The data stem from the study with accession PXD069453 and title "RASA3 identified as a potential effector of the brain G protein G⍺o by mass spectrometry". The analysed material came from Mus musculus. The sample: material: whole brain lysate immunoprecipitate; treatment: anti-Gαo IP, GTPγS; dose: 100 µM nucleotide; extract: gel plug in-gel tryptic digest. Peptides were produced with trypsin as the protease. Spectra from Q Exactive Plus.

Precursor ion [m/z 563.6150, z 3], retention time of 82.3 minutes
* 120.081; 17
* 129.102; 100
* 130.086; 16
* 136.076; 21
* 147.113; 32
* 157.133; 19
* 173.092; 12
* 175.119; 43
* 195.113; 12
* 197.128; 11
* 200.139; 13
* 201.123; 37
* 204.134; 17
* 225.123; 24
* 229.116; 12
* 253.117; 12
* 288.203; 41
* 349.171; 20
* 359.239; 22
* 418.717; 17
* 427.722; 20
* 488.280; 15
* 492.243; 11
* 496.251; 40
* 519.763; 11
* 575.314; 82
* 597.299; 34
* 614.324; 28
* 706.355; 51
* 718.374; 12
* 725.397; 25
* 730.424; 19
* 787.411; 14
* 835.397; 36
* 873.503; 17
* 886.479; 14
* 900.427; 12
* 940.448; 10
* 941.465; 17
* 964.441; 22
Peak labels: 175.119: y1, 359.239: y3, 488.280: y4, 575.314: y5, 706.355: y6, 835.397: y7, 964.441: y8, 225.123: b2, 496.251: b4, 597.299: b5, 725.397: b6, 427.722: b7(2+), 492.243: b8(2+), 418.717: b7-H2O(2+), 197.128: a2
Likeliest peptide: [Gln->pyro-Glu]-QLRDTKEEMSELAR
Posterior probability: 99%
PTMs: cyclisation to pyroglutamate on the N-terminus; Molecular formula: C69H117N21O26S; Error: +1.9 ppm; Cleavages seen: 10 of 13; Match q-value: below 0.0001; Organism: Mus musculus; Order taken from the database: Q1-L2, R3-D4, L12-A13